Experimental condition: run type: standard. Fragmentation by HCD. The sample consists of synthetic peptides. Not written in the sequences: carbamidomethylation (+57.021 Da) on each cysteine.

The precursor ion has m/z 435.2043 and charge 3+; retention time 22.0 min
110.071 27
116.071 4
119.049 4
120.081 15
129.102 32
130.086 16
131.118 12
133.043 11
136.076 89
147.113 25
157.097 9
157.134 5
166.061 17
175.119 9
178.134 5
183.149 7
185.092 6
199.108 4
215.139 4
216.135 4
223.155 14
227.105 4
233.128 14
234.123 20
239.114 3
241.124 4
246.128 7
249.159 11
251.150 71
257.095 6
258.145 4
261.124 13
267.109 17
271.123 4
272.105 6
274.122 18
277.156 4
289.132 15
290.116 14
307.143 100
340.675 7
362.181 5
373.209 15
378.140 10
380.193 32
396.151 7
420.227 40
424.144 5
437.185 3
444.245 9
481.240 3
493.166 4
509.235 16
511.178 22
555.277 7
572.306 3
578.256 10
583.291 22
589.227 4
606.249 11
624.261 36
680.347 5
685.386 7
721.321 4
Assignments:
| m/z | ion |
|---|---|
| 147.113 | y1 +K |
| 307.143 | y2 +C |
| 420.227 | y3 +I |
| 583.291 | y4 +Y |
| 680.347 | y5 +P |
| 340.675 | y5++ |
| 251.150 | b2 +LH |
| 380.193 | b3 +E |
| 509.235 | b4 +E |
| 624.261 | b5 +D |
| 721.321 | b6 +P |
| 129.102 | y1-H2O |
| 130.086 | y1-NH3 |
| 289.132 | y2-H2O |
| 290.116 | y2-NH3 |
| 362.181 | b3-H2O |
| 606.249 | b5-H2O |
| 223.155 | a2 |
| 481.240 | a4 |
| 233.128 | internal PY-CO |
| 239.114 | internal HE-CO |
| 246.128 | internal IC-CO |
| 249.159 | internal YI-CO |
| 261.124 | internal PY |
| 267.109 | internal HE |
| 274.122 | internal IC |
| 277.156 | internal YI |
| 378.140 | internal HEE-H2O |
| 396.151 | internal HEE |
| 437.185 | internal YIC |
| 511.178 | internal HEED |
| 110.071 | Imm-H |
| 133.043 | Imm-C(cam) |
| 136.076 | Imm-Y |
Ranked matches:
- LHEEDPYICK	very strong, 99%
Theoretical neutral mass: 1302.5914 Da; Bond coverage: 8 of 9; Measured neutral mass: 1302.591 Da